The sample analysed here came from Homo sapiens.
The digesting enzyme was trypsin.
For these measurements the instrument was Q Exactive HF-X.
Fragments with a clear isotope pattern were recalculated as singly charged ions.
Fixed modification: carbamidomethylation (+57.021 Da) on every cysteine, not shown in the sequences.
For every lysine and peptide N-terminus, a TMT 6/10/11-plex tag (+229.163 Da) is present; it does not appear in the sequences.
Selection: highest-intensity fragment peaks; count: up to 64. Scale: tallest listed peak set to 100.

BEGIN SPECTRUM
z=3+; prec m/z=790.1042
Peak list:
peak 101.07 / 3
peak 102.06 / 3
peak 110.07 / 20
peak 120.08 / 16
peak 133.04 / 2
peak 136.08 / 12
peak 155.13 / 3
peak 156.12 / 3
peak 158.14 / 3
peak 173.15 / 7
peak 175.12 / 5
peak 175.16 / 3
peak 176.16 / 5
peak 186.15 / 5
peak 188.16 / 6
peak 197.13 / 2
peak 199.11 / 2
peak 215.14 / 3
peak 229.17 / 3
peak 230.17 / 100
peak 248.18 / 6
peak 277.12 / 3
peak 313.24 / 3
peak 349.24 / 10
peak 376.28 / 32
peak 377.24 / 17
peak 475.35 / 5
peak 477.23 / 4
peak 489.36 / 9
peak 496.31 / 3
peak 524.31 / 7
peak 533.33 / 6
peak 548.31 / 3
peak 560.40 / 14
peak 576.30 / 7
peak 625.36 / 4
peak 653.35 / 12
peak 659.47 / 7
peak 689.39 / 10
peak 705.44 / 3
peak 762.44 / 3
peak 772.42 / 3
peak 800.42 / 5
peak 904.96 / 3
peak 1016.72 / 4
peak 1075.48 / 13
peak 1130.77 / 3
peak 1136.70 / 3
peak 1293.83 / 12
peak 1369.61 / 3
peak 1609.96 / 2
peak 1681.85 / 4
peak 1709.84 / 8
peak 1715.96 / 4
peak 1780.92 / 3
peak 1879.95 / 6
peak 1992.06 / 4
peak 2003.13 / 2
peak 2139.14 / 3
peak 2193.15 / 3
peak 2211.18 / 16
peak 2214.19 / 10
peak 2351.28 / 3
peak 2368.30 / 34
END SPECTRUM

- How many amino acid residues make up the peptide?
  13 residues.

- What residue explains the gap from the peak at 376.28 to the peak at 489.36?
  The residue matching the gap of 113.08 is leucine or isoleucine (L/I), residue mass 113.08.

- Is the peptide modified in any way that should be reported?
  No modifications to list.

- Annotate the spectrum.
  {"y1": 376.28, "y2": 489.36, "y3": 560.40, "y4": 659.47, "y5": 1016.72, "y6": 1130.77, "y7": 1293.83, "y10": 1715.96, "y12": 1992.06, "b1": 377.24, "b2": 524.31, "b3": 653.35, "b4": 800.42, "b6": 1075.48, "b9": 1709.84, "b10 2+": 904.96, "b11": 1879.95, "a1": 349.24, "a2": 496.31, "a3": 625.36, "a4": 772.42, "a9": 1681.85, "p": 2368.30, "immonium E": 102.06, "immonium F": 120.08, "immonium C(cam)": 133.04, "immonium Y": 136.08, "cleaved tag": 230.17}

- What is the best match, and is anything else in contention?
  FFEFCDYNKVAIK
Conf.: 0.99

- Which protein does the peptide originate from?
  Fascin (FSCN1, Q16658), residues 452 to 464.

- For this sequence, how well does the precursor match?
  Calc. m/z 790.1041, error +0.1 ppm.